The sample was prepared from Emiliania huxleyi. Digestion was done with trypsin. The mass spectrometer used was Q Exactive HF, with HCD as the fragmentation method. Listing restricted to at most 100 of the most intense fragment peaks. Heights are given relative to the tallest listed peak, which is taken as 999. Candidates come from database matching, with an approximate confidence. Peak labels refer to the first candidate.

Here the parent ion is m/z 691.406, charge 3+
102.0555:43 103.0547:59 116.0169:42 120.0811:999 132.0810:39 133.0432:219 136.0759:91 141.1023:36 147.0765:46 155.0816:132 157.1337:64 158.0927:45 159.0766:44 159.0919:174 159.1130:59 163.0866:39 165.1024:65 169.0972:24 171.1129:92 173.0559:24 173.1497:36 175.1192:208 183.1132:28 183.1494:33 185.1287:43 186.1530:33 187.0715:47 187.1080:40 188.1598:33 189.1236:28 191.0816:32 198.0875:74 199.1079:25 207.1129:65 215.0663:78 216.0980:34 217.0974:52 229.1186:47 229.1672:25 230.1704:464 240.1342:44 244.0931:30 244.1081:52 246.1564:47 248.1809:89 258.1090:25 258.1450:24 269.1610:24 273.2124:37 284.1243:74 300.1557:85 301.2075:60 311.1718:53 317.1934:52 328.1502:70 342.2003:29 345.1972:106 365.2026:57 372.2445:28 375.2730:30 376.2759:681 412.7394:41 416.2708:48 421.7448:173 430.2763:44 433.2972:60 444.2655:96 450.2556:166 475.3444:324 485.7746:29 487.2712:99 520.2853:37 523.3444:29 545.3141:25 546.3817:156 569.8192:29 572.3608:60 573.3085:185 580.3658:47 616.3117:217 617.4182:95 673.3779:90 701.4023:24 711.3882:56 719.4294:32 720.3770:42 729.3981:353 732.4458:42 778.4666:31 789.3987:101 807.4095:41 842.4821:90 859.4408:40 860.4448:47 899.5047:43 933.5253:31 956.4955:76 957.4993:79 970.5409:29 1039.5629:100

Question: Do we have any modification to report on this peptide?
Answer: Yes: a TMT 6/10/11-plex tag on the N-terminus and a TMT 6/10/11-plex tag on K17.

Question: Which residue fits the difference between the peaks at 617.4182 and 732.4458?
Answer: With a residue mass of 115.0269, aspartate (D) matches the gap of 115.0276.

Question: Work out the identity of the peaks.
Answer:
- 376.2759: y1
- 475.3444: y2
- 546.3817: y3
- 617.4182: y4
- 732.4458: y5
- 301.2075: b1
- 372.2445: b2
- 487.2712: b3
- 616.3117: b4
- 729.3981: b5
- 842.4821: b6
- 899.5047: b7
- 970.5409: b8
- 711.3882: b5-H2O
- 1039.5629: b9-H2O
- 273.2124: a1
- 701.4023: a5
- 198.0875: int(GAS-H2O)
- 216.0980: int(GAS)
- 240.1342: int(ASV-H2O)
- 258.1090: int(DAA)
- 258.1450: int(ASV)
- 300.1557: int(ALD)
- 102.0555: imm(E)
- 230.1704: tag ion

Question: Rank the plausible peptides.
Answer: [+229.1629]-AADEILGASVALDAAVK[+229.1629]
Certainty: 99%

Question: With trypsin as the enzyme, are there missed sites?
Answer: Missed sites: 0.